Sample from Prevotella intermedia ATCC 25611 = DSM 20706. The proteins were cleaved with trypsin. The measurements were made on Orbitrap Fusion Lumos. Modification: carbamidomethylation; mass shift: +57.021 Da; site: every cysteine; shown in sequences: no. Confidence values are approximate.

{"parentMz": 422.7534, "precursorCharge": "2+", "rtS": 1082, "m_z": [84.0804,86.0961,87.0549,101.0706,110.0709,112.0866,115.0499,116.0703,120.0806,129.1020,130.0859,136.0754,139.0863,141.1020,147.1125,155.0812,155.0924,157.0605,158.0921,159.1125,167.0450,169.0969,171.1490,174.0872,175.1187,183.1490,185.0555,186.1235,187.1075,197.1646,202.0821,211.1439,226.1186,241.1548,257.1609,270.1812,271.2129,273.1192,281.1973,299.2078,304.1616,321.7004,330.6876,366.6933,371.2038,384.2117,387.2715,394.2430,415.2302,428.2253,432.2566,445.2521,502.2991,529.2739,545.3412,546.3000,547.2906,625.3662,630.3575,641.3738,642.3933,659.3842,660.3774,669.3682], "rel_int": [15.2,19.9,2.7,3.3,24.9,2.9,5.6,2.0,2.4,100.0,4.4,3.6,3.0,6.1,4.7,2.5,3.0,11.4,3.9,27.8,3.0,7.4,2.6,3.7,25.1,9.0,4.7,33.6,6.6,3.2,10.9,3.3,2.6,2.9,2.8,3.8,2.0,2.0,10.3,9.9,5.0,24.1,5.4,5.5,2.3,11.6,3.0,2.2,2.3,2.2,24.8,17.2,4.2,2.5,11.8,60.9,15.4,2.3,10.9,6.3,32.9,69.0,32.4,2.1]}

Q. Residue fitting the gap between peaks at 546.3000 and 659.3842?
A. With a residue mass of 113.0841, leucine or isoleucine (L/I) matches the gap of 113.0842.

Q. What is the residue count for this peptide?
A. 8 residues.

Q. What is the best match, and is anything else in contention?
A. GKLTGNVR
P(correct): 0.99

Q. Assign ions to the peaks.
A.
175.1187 → y1
445.2521 → y4
546.3000 → y5
659.3842 → y6
394.2430 → y7(2+)
186.1235 → b2
299.2078 → b3
158.0921 → y1-17
257.1609 → y2-17
371.2038 → y3-17
428.2253 → y4-17
529.2739 → y5-17
641.3738 → y6-18
169.0969 → b2-17
281.1973 → b3-18
271.2129 → a3
273.1192 → TGN internal
84.0804 → imm. K-17
86.0961 → imm. L/I
87.0549 → imm. N
112.0866 → imm. R-17

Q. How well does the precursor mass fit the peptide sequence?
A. The theoretical m/z is 422.7536, which gives an error of -0.5 ppm.

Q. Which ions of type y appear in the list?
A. y1, y4, y5, y6 and y7.

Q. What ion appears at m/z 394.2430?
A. The ion y7(2+) gives the peak at m/z 394.2430; it corresponds to the last 7 residues (KLTGNVR), charge 2+.